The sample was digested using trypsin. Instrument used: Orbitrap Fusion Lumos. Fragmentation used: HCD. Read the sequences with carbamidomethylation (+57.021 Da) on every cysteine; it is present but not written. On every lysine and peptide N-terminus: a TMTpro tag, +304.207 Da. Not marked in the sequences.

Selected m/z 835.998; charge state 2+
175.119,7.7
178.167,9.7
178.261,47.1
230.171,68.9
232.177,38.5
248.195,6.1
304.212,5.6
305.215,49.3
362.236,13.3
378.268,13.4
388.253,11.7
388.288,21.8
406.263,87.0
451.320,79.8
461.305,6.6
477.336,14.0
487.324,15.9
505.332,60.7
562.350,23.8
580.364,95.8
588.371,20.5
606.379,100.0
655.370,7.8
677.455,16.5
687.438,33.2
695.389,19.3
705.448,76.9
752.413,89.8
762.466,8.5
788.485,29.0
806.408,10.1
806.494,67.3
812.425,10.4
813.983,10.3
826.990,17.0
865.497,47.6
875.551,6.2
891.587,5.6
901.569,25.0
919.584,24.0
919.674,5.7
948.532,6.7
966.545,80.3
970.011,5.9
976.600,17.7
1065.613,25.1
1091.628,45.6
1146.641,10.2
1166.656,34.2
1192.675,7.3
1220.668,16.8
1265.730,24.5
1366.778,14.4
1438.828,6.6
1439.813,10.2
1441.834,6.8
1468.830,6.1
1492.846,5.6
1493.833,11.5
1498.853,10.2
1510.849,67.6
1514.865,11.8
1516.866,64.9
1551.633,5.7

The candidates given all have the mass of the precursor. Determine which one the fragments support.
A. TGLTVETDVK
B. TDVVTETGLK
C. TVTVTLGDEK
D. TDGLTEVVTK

Choose C, TVTVTLGDEK.

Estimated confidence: 99%
Fragment assignments: whole tag 305.22, a1 378.27, b1 406.26, y1 451.32, a2 477.34, b2-H2O 487.32, b2 505.33, y2-H2O 562.35, y2 580.36, b3-H2O 588.37, b3 606.38, a4 677.46, b4-H2O 687.44, y3 695.39, b4 705.45, y4 752.41, b5-H2O 788.49, b5 806.49, parent-H2O²⁺ 826.99, y5 865.50, a6 891.59, b6-H2O 901.57, b6 919.58, y6-H2O 948.53, y6 966.55, b7 976.60, y7 1065.61, b8 1091.63, y8 1166.66, a9 1192.68, b9 1220.67, y9 1265.73